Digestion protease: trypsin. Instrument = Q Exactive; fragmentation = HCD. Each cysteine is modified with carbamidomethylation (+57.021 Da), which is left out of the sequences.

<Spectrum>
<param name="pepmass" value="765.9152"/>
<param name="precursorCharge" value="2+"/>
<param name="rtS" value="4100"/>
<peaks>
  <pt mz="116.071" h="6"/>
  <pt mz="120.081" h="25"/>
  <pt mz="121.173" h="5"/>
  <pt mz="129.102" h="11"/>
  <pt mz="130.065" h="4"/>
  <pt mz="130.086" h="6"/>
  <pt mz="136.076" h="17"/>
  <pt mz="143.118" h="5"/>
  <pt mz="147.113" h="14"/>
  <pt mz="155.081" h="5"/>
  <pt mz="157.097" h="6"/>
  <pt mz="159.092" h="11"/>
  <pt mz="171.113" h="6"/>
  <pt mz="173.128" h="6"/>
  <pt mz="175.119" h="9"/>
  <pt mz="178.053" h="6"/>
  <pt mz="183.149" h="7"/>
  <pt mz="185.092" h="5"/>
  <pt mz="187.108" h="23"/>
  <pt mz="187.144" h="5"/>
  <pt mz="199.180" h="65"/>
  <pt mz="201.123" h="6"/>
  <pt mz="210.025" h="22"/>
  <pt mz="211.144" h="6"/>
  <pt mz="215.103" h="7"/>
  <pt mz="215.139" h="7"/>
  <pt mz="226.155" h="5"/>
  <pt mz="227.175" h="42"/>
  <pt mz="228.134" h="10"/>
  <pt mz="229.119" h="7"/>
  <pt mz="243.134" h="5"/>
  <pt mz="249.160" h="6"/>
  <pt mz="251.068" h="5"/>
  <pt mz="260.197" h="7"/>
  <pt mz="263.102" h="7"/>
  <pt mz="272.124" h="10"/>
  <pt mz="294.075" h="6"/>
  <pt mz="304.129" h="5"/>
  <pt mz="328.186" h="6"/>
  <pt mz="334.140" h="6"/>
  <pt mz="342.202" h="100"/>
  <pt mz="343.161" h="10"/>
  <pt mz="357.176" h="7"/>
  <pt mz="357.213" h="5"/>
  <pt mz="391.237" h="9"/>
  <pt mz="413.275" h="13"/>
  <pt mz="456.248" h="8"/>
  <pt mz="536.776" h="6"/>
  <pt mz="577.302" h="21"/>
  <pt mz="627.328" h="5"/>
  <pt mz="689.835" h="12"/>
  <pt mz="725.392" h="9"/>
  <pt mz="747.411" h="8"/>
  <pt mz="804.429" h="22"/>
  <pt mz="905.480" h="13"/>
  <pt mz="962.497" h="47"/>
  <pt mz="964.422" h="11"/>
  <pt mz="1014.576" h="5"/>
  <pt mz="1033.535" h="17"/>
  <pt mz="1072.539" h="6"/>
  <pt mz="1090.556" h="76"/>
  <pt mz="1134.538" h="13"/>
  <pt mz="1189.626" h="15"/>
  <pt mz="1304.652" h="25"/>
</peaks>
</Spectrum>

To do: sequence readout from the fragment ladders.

Precursor m/z = 765.9152, charge = 2+, neutral mass = 1529.816 Da.

In the y series, reading runs from the C-terminus and begins at water plus a proton (19.018):
y1 147.113: +128.095 = K
y2 260.197: +113.084 = L/I
y3 391.237: +131.040 = M
y? 577.302: +186.065 = a gap that could be W, or A + D, or E + G
y? 747.411: +170.109 = a gap that could be A + V, or G + L/I
y? 804.429: +57.018 = G
y? 905.480: +101.051 = T
y? 962.497: +57.017 = G
y? 1033.535: +71.038 = A
y? 1090.556: +57.021 = G
y? 1189.626: +99.070 = V
y? 1304.652: +115.026 = D
Mass difference, last y ion to MH+: 226.17 = a mass that would fit L/I + L/I

b series, reading in from the N-terminus, initial value a proton (1.007):
b2 227.175: +226.168 = a mass that would fit L/I + L/I
b3 342.202: +115.027 = D

These steps get as far as [226.168 Da]DVGAGTG[170.109 Da][186.065 Da]MLK, leaving the gaps open. L is written for L/I.

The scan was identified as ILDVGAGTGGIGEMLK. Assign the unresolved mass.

The gap of 226.168 is IL, calculated 226.168.
The gap of 170.109 is GI, calculated 170.106.
The gap of 186.065 is GE, calculated 186.064.
Calculated mass 1529.812 Da; observed 1529.816 Da.

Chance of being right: 99%
Interpreted peaks: [(129.102, "y1-H2O"), (130.086, "y1-NH3"), (143.118, "internal GI-CO"), (147.113, "y1"), (157.097, "internal VG"), (171.113, "internal GI"), (187.108, "internal DV-CO"), (199.180, "a2"), (201.123, "internal LD-CO"), (215.103, "internal DV"), (227.175, "b2"), (228.134, "internal VGA"), (229.119, "internal LD"), (260.197, "y2"), (272.124, "internal DVG"), (328.186, "internal LDV"), (342.202, "b3"), (343.161, "internal DVGA"), (357.176, "internal GIGE"), (391.237, "y3"), (536.776, "y12-H2O++"), (577.302, "y5"), (747.411, "y7"), (804.429, "y8"), (905.480, "y9"), (962.497, "y10"), (1033.535, "y11"), (1072.539, "y12-H2O"), (1090.556, "y12"), (1189.626, "y13"), (1304.652, "y14")]